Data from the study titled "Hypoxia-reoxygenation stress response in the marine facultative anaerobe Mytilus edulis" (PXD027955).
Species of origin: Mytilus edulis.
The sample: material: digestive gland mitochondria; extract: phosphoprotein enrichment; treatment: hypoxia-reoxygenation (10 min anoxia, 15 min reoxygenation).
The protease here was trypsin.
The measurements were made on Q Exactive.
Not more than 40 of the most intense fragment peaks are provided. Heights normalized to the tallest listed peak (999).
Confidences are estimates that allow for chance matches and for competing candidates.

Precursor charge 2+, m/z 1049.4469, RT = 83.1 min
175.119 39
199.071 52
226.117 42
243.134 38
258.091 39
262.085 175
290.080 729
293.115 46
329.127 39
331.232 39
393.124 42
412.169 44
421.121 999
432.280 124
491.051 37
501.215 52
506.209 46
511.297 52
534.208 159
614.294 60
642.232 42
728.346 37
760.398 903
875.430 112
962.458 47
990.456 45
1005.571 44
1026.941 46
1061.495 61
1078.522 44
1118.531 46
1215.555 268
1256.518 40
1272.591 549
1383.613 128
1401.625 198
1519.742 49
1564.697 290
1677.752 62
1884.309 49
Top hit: C[+57.0215]EMLYEGPQDDPC[+57.0215]ATAIK
Confidence: 0.99
Alternative assignments: none close
Modified residues: carbamidomethylation on C1 and carbamidomethylation on C13; Precursor mass error: -2.9 ppm; Share of listed intensity explained: 88%; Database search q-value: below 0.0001; Protein: EEF2 (MEDL_35982, A0A8S3SWV3); Protein positions: 331-348; Protein's organism: Mytilus edulis; Order not shown by the fragments: C1-E2, P12-A14, A16-K18
Labelled peaks: 331.232 -> y3; 432.280 -> y4; 760.398 -> y7; 875.430 -> y8; 990.456 -> y9; 1118.531 -> y10; 1215.555 -> y11; 1272.591 -> y12; 1401.625 -> y13; 1564.697 -> y14; 1677.752 -> y15; 290.080 -> b2; 421.121 -> b3; 534.208 -> b4; 1383.613 -> y13-H2O; 262.085 -> a2; 393.124 -> a3; 506.209 -> a4; 226.117 -> int. PQ; 258.091 -> int. PC[+57.0215]; 293.115 -> int. YE; 329.127 -> int. PC[+57.0215]A; 501.215 -> int. PC[+57.0215]ATA; 614.294 -> int. PC[+57.0215]ATAI